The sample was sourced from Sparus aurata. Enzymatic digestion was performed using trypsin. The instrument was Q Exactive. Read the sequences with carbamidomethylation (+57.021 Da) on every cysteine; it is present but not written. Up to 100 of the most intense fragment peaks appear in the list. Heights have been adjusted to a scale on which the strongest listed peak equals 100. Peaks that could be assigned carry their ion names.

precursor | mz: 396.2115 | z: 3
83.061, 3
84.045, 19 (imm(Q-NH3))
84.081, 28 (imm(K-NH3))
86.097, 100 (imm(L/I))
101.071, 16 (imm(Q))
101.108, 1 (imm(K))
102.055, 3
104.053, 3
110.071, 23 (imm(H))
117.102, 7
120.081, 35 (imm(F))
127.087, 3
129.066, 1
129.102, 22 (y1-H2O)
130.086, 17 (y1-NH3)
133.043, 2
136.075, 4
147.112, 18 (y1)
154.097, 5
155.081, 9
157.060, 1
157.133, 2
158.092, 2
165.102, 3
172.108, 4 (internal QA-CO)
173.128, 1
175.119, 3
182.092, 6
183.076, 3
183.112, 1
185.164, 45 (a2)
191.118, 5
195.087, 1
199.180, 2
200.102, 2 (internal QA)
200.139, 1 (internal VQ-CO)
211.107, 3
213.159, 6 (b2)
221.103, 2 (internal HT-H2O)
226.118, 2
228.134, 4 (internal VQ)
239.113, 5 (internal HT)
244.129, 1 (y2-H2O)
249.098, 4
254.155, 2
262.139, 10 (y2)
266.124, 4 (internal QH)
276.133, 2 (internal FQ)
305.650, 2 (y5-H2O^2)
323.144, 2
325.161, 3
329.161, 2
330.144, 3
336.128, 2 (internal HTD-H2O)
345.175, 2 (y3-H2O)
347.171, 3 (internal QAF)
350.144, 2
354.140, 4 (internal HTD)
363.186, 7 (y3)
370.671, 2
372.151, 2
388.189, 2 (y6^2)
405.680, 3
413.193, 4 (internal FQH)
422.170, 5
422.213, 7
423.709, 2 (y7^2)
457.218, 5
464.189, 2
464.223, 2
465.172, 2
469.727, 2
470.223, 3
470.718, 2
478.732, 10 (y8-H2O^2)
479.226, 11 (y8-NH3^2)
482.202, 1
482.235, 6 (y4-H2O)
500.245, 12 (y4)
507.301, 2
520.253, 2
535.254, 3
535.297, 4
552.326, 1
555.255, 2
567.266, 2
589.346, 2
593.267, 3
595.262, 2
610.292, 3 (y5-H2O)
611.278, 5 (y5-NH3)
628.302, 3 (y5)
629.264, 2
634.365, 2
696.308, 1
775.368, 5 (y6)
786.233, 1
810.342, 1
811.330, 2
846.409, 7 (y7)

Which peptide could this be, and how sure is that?
LVQAFQHTDK
Reliability: 99%